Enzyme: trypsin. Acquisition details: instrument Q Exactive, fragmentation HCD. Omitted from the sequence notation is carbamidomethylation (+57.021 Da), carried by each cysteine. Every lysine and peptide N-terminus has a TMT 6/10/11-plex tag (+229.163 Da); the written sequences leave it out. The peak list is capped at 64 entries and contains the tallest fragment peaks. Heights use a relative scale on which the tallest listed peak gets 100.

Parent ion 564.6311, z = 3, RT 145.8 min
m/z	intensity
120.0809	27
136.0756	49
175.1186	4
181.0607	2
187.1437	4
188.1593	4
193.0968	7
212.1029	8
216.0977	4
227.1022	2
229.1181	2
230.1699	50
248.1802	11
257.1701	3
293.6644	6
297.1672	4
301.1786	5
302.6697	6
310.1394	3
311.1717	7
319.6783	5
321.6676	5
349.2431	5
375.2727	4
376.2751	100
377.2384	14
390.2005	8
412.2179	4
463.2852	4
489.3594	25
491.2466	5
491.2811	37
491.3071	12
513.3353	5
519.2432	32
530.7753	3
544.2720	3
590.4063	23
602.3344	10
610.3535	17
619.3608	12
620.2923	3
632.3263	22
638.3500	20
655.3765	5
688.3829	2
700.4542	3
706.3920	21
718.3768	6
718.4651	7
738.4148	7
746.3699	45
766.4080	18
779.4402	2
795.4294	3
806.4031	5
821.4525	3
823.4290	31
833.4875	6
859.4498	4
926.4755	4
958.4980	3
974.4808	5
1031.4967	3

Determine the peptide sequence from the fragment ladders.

Neutral precursor mass: 1690.871 Da, from m/z 564.6311 at charge 3+.

y series, read from the C-terminus, beginning at water plus a proton (19.018):
y1 376.2751: +357.2573 = K(+229.16)
y2 491.3071: +115.0320 = D
y3 619.3608: +128.0537 = Q
y4 706.3920: +87.0312 = S
y6 926.4755: +220.0835 = a gap consistent with G + Y
The gap from the last y ion to the whole peptide (MH+) is 765.40, which corresponds to an unassigned stretch

b series read N-terminus first; origin at a proton (1.007):
b1 377.2384: +376.2311 = F with the terminal +229.16
b2 491.2811: +114.0427 = N
b3 638.3500: +147.0689 = F
b4 766.4080: +128.0580 = Q
b5 823.4290: +57.0210 = G

Across the two ladders, b 823.4290 to the complement of y 706.3920: 163.07 = Y

With a calculated mass of 1690.872 Da, FNFQGYSQDK is the matched peptide.

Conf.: 99%
Fragment ions:
* 120.08 = Imm-F
* 136.08 = Imm-Y
* 216.10 = internal-SQ
* 230.17 = whole tag
* 301.18 = y_3-H2O++
* 349.24 = a_1
* 376.28 = y_1
* 377.24 = b_1
* 463.29 = a_2
* 491.28 = b_2
* 491.31 = y_2
* 602.33 = y_3-NH3
* 610.35 = a_3
* 619.36 = y_3
* 638.35 = b_3
* 688.38 = y_4-H2O
* 706.39 = y_4
* 738.41 = a_4
* 766.41 = b_4
* 795.43 = a_5
* 806.40 = b_5-NH3
* 823.43 = b_5
* 926.48 = y_6